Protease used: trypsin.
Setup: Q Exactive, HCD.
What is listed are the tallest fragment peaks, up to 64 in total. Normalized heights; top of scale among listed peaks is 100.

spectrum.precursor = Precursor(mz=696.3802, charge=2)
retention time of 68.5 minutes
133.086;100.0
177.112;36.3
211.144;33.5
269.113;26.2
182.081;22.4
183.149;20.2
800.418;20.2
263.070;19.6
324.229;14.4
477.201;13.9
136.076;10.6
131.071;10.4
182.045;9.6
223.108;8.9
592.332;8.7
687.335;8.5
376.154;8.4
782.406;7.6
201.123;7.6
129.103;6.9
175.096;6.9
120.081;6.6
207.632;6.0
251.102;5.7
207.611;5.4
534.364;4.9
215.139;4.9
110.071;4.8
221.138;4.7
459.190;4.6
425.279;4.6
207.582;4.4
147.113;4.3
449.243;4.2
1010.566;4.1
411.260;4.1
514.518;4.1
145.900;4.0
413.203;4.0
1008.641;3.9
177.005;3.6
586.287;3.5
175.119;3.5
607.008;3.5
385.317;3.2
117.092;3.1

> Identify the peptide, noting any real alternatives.
DM(ox)ITPILPLISY
Assignment confidence: almost certain, 99%

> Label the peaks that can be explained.
136.076	Y immonium
182.081	y1
251.102	y2-18
263.070	b2
269.113	y2
324.229	internal-PIL
376.154	b3
411.260	internal-PLIS
413.203	b4-64
459.190	b4-18
477.201	b4
534.364	internal-PILPL
592.332	y5
687.335	b6
782.406	b7-18
800.418	b7
1010.566	b9

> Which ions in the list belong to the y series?
y1, y2 and y5.